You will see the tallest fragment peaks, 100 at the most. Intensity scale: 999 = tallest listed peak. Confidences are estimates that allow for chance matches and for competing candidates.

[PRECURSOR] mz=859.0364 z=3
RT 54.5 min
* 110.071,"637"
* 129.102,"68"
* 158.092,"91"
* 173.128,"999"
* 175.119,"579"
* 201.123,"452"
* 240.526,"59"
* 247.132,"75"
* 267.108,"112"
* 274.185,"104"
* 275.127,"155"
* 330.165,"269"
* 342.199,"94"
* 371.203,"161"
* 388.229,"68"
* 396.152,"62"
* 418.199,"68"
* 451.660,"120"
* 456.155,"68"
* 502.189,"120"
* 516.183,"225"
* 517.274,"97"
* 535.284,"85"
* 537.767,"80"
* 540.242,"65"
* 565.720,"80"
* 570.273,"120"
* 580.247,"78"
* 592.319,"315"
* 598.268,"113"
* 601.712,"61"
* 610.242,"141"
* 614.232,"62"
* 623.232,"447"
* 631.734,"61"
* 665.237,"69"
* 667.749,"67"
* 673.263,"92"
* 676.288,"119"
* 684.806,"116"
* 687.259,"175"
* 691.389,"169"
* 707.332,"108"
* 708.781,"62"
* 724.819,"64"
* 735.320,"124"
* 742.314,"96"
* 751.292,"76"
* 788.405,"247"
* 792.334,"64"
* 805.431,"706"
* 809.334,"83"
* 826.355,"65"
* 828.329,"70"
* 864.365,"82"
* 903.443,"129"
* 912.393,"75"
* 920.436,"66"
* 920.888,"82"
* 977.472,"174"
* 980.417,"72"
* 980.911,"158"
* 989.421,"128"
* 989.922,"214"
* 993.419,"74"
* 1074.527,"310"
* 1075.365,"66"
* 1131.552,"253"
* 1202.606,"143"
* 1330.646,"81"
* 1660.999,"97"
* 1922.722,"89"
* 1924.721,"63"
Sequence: TVEMHHEEVDQAGPGDNVGFNVR and a calcium ion in place of two protons (+37.947 Da), position not fixed by the fragments (confidence 0.90)
Peak labels:
173.128: a2
805.431: y7
110.071: imm H
175.119: y1
201.123: b2
623.232: b10^2+
592.319: y5
1074.527: y10
330.165: b3
1131.552: y11
788.405: y7-17
989.922: y18^2+ iso1
687.259: b11^2+
977.472: y9
691.389: y6
371.203: y3-17
980.911: y18-17^2+
1202.606: y12
903.443: y8-17
989.421: y18^2+
735.320: b6
570.273: a5
598.268: b5
267.108: int HE
707.332: a6
274.185: y2
742.314: y14^2+
158.092: y1-17
864.365: b7
920.888: y17^2+
1330.646: y13
537.767: y10^2+
580.247: b5-18
751.292: b13^2+
912.393: y17-17^2+
993.419: b8
980.417: y18-18^2+
828.329: b15^2+
388.229: y3
540.242: int PGDNVG
792.334: y21^3+
396.152: int HEE
614.232: b10-18^2+

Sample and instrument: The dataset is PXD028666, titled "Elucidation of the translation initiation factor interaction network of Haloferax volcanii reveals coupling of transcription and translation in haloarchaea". The biological material was derived from Haloferax volcanii. The study maps the protein-protein interaction network of archaeal translation initiation factors and RNA polymerase subunits in Haloferax volcanii. N-terminally His6-tagged baits were overproduced in deletion or wild-type strains, affinity isolated under high salt, and co-isolated proteins identified by LC-MS/MS, with DHFR-overproducing and empty-vector strains as negative controls, in three biological replicates. Nickel-chelating Sepharose affinity eluates dialyzed, trypsin digested, C18 desalted; nanoLC on 50 cm C18 column, Orbitrap Velos Pro, data-dependent CID or HCD MS/MS; Proteome Discoverer SEQUEST search. Experimental condition: material: cytoplasmic extract, nickel affinity eluate; extract: His6-tag co-affinity isolation, tryptic digest. Digestion protease: trypsin. Measured on LTQ Orbitrap Velos (HCD).